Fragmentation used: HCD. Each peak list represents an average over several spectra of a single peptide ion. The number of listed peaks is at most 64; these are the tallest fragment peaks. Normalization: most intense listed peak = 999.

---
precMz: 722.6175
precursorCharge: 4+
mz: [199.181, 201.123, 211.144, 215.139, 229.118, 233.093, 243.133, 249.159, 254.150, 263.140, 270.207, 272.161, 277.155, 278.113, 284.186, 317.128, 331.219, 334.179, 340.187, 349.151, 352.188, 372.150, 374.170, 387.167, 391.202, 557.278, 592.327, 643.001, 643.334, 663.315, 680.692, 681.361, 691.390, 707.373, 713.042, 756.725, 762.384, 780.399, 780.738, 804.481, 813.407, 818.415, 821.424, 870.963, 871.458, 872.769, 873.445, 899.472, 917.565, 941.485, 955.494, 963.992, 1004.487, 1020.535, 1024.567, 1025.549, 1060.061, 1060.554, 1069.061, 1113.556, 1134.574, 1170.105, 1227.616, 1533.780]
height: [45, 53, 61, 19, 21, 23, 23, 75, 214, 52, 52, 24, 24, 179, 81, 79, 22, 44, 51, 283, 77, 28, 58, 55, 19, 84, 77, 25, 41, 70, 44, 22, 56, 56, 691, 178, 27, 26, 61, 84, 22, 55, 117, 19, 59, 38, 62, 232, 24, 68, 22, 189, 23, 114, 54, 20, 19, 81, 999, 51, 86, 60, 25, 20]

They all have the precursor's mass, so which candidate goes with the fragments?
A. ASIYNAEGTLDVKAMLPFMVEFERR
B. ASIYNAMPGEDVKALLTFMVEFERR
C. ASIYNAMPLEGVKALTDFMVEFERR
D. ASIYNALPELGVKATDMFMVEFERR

Option C: ASIYNAMPLEGVKALTDFMVEFERR. Series b and y, matched ions: 11 for A, 14 for B, 19 for C and 10 for D.

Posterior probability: 99%
Interpreted peaks:
201.123: int SI
211.144: int PL
215.139: int LT
229.118: int VE
243.133: int LE
249.159: int IY-CO
254.150: b3-H2O
272.161: b3
277.155: int IY
278.113: int YN
317.128: int NAM
331.219: y2
340.187: int PLE
349.151: int YNA
391.202: int IYN
557.278: y8²⁺
643.001: y16³⁺
643.334: y16³⁺ M+1
680.692: y17³⁺
713.042: y18³⁺
756.725: y19³⁺
780.399: y20³⁺
780.738: y20³⁺ M+1
818.415: y21³⁺
821.424: y13²⁺
870.963: y14²⁺
872.769: y22³⁺
899.472: y15²⁺
963.992: y16²⁺
1020.535: y17²⁺
1060.061: y18-H2O²⁺
1060.554: y18-NH3²⁺
1069.061: y18²⁺
1113.556: y8
1134.574: y19²⁺
1170.105: y20²⁺